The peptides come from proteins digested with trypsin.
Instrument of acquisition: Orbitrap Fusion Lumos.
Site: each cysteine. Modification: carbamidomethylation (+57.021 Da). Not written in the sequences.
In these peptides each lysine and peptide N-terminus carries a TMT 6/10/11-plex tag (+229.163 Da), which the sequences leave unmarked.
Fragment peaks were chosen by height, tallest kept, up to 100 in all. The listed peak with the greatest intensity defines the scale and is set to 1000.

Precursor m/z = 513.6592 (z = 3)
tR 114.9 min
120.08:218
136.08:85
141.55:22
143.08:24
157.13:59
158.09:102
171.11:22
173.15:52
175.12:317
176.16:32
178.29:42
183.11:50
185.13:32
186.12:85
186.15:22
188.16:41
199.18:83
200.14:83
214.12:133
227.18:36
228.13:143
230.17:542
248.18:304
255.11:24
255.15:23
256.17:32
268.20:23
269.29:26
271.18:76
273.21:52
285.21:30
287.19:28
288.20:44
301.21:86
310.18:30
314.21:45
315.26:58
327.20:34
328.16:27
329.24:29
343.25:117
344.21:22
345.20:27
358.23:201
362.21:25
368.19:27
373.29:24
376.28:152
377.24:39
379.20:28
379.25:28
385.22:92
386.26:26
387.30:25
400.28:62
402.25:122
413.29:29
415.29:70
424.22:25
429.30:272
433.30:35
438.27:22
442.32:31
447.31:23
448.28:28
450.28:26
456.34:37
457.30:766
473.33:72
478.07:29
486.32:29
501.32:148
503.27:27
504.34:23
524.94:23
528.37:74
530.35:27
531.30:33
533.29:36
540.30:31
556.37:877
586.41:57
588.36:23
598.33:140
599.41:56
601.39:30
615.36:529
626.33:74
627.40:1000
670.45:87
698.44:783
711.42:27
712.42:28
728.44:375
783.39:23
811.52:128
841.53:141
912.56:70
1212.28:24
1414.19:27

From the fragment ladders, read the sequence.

The precursor at m/z 513.6592 with charge 3+ has a neutral mass of 1537.956 Da.

Start at 19.018 (water plus a proton) and follow the y series from the C-terminus:
y1 175.12: +156.10 = R
y2 288.20: +113.08 = L/I
y3 402.25: +114.05 = N
y4 501.32: +99.07 = V
y5 615.36: +114.04 = N
y6 728.44: +113.08 = L/I
y7 841.53: +113.09 = L/I
y8 912.56: +71.03 = A
Mass difference, last y ion to MH+: 626.40 = a gap, not read here

From the N-terminus, the b series, with one proton (1.007) as its origin:
b1 301.21: +300.20 = A with the terminal +229.16
b2 358.23: +57.02 = G
b3 457.30: +99.07 = V
b4 556.37: +99.07 = V
b5 627.40: +71.03 = A
b6 698.44: +71.04 = A
b7 811.52: +113.08 = L/I

Answer: the peptide is AGVVAALLNVNLR, with calculated mass 1537.951 Da. The mass differences alone cannot distinguish L from I.

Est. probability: 99%
Fragment matches: internal-AA 143.08 | internal-AL-CO 157.13 | y1-NH3 158.09 | internal-VA 171.11 | y1 175.12 | internal-AL 185.13 | internal-NV-CO 186.12 | internal-LL-CO 199.18 | internal-LN-CO 200.14 | internal-NV 214.12 | internal-LL 227.18 | internal-LN 228.13 | cleaved tag 230.17 | internal-GVV 256.17 | y2-NH3 271.18 | a1 273.21 | y2 288.20 | b1 301.21 | internal-LNV 327.20 | internal-NVN 328.16 | b2 358.23 | y3-NH3 385.22 | y3 402.25 | a3 429.30 | y8-NH3++ 448.28 | b3 457.30 | y4 501.32 | a4 528.37 | b4 556.37 | y5-NH3 598.33 | a5 599.41 | y5 615.36 | b5 627.40 | a6 670.45 | b6 698.44 | y6-NH3 711.42 | y6 728.44 | b7 811.52 | y7 841.53 | y8 912.56